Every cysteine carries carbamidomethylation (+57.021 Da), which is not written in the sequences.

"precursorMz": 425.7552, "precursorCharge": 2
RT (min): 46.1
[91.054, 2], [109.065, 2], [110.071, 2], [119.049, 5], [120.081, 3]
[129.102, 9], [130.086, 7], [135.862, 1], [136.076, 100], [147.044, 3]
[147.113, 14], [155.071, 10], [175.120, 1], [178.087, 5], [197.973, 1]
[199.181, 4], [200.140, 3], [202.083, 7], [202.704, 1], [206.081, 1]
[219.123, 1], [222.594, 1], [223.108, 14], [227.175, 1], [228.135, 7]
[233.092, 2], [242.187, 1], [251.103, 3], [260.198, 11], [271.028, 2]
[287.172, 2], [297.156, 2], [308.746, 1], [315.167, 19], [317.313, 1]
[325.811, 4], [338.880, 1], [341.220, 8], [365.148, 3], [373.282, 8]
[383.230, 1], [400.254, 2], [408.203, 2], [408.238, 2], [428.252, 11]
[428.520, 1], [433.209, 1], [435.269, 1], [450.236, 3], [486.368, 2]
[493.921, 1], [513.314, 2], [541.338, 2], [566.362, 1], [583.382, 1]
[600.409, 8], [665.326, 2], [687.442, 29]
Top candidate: YSNILIK
P(correct): 99%
Not ruled out: -
Intensity explained: 79%
Bond coverage: 6 of 6
Order not fixed by the main ion series: none
What each peak is:
mz,ion
129.102,y1-H2O
130.086,y1-NH3
136.076,Imm-Y
147.113,y1
199.181,int IL-CO
200.140,int NI-CO
202.083,int SN
223.108,a2
227.175,int IL
228.135,int NI
233.092,b2-H2O
242.187,y2-H2O
251.103,b2
260.198,y2
297.156,int SNI-H2O
315.167,int SNI
341.220,int NIL
365.148,b3
373.282,y3
428.252,int SNIL
486.368,y4
583.382,y5-NH3
600.409,y5
687.442,y6

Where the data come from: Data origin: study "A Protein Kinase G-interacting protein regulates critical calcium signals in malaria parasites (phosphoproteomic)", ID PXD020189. This sample is of Plasmodium berghei ANKA origin. The study examines how the cGMP-dependent protein kinase PKG controls calcium signals in malaria parasites through its partner protein ICM1. Phosphoproteomic analysis in Plasmodium berghei gametocytes maps a densely phosphorylated ICM1 region whose phosphorylation depends on PKG activity. Experimental condition: strain: ANKA. Proteins were proteolysed with trypsin. The peptides were measured on Orbitrap Fusion Lumos.